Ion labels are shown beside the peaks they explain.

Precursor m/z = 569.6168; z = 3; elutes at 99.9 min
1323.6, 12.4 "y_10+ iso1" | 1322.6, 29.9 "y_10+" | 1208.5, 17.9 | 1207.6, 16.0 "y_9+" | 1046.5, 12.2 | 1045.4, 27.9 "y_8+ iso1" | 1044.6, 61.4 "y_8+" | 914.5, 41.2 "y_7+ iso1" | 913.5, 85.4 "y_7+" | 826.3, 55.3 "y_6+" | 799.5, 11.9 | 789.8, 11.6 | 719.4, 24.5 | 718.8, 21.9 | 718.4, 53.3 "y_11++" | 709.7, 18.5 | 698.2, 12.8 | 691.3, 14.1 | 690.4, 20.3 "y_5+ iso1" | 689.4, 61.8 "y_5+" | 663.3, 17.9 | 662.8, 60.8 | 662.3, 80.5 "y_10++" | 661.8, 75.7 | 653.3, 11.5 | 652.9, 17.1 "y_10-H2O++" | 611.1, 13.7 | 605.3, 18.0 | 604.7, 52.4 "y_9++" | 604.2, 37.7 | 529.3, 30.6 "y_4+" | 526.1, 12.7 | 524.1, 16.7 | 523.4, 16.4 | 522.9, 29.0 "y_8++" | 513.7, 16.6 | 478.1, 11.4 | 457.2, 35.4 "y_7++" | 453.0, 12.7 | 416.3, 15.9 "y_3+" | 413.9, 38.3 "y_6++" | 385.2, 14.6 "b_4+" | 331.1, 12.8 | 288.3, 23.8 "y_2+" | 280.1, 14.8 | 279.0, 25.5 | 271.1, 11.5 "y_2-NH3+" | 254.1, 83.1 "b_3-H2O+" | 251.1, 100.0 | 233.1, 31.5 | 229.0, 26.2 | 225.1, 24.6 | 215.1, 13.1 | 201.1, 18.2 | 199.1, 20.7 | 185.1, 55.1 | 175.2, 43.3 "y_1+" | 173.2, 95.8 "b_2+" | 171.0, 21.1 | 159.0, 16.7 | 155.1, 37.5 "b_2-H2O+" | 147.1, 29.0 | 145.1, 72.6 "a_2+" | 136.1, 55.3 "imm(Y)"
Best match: ATVLN(deam)YMSHC(cam)IQIR (98%)
Elemental formula: C73H119N21O22S2 | Calculated mass: 1705.8280 Da | Mass error: +0.3 ppm | Matched intensity: 58% | Backbone bonds with an ion: 12 of 13 | From protein: Pregnancy zone protein (Pzp, Q61838) | Position in protein: 824-837 | Measured neutral mass: 1705.829 Da | Order taken from the database: A1-T2

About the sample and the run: Species: Mus musculus. The protease used was trypsin. Fragments were measured at unit resolution, so match them within 0.5 m/z.